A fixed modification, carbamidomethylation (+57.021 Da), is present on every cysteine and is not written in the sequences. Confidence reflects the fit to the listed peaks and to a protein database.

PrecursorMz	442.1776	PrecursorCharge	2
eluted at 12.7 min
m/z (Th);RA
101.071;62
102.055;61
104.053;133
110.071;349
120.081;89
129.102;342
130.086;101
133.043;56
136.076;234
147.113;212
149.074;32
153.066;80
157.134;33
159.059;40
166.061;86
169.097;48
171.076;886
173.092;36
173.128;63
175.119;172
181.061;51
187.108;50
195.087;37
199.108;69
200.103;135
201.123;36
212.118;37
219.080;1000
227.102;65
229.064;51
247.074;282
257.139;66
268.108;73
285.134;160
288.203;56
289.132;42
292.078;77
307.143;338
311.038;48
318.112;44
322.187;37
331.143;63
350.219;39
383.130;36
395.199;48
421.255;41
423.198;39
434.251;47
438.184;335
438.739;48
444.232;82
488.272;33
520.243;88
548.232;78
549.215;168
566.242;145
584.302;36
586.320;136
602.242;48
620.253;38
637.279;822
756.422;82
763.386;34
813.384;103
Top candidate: DMAQMCK
Assignment confidence: 0.99
Runners-up: -
PTMs: only the fixed ones | Formula: C33H58N10O12S3 | Monoisotopic mass: 882.3398 Da | Mass error: +1.0 ppm | Precursor neutral mass: 882.341 Da | Order not fixed by the main ion series: D1-M2
Peaks accounted for:
mz,ion
101.07,immonium Q
104.05,immonium M
129.10,y1-H2O
130.09,y1-NH3
133.04,immonium C(cam)
147.11,y1
200.10,internal-AQ
219.08,a2
229.06,b2-H2O
247.07,b2
289.13,y2-H2O
292.08,internal-MC
307.14,y2
318.11,b3
331.14,internal-MAQ
438.18,y3
548.23,y4-H2O
549.22,y4-NH3
566.24,y4
620.25,y5-NH3
637.28,y5

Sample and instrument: The protease here was trypsin. Tandem mass spectra were obtained on Orbitrap Exploris 480 by means of HCD fragmentation.